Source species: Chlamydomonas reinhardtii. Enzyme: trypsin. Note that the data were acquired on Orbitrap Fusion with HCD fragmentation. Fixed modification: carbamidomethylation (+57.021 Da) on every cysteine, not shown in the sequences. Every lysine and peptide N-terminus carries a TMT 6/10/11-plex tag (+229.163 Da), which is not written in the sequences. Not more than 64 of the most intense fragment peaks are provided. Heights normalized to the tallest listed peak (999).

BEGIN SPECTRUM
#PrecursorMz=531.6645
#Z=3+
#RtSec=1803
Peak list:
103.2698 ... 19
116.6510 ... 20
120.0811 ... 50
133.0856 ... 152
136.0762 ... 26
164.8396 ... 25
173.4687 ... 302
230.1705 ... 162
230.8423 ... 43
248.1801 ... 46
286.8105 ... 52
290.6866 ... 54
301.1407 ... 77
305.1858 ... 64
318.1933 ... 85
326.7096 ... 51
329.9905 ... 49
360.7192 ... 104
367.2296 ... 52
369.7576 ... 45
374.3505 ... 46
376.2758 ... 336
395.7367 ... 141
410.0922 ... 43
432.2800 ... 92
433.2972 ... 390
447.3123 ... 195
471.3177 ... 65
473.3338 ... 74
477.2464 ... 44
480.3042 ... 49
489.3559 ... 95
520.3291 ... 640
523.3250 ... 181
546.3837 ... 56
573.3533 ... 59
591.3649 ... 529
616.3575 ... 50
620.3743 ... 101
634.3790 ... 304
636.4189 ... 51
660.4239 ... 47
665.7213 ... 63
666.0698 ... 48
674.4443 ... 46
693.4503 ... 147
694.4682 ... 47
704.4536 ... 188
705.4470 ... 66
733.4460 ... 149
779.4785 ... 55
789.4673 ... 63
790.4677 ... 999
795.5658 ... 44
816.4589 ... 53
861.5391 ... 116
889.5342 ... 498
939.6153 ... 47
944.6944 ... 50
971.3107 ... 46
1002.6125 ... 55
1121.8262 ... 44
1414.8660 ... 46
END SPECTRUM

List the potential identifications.
- ALGYVGVLASGK (99%)

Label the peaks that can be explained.
imm Y = 136.0762 | intact tag = 230.1705 | y1 = 376.2758 | y2 = 433.2972 | b3 = 471.3177 | y8(2+) = 480.3042 | y3 = 520.3291 | y4-H2O = 573.3533 | y4 = 591.3649 | b4-H2O = 616.3575 | b4 = 634.3790 | y5 = 704.4536 | a5 = 705.4470 | b5 = 733.4460 | b6 = 790.4677 | a7 = 861.5391 | b7 = 889.5342 | b8 = 1002.6125

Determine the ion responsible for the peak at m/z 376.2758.
That peak, m/z 376.2758, is y1: the last residue (K), charge 1+.